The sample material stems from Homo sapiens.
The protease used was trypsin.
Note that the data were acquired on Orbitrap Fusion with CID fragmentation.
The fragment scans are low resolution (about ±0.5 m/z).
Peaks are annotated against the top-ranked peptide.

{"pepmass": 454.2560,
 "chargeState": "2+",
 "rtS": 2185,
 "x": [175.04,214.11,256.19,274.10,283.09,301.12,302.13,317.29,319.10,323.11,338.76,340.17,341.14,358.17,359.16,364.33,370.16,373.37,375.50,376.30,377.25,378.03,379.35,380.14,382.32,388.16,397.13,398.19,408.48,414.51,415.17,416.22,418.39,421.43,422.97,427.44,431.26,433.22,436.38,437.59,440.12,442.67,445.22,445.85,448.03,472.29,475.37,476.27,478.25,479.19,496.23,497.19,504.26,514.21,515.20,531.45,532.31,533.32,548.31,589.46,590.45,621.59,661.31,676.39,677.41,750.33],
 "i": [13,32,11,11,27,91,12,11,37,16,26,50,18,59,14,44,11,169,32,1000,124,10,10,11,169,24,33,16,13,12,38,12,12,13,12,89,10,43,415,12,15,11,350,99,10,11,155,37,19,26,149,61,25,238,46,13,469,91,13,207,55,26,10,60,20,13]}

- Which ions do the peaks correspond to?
  376.30 -> y1 +K(tmt) | 475.37 -> y2 +V | 589.46 -> y4 +GG | 676.39 -> y5 +S | 338.76 -> y5(2+) | 382.32 -> y6(2+) +S | 319.10 -> b4 | 433.22 -> b6 +GG | 373.37 -> y6-H2O(2+) | 214.11 -> b3-H2O | 301.12 -> b4-H2O | 358.17 -> b5-H2O | 415.17 -> b6-H2O | 514.21 -> b7-H2O | 504.26 -> a7 | 532.31 -> b7 or y3 | 445.22 -> precursor-H2O(2+) | 359.16 -> b5-H2O iso1 | 377.25 -> y1 iso1 | 416.22 -> b6-H2O iso1 | 476.27 -> y2 iso1 | 515.20 -> b7-H2O iso1 | 590.45 -> y4 iso1 | 677.41 -> y5 iso1

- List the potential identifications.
  - GSSSGGVK(tmt) [99%]

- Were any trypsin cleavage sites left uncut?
  Zero missed sites.

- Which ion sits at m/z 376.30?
  m/z 376.30 is assigned as y1, that is, the last residue (K), charge 1+.

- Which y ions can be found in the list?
  y1, y2, y4, y5 and y6.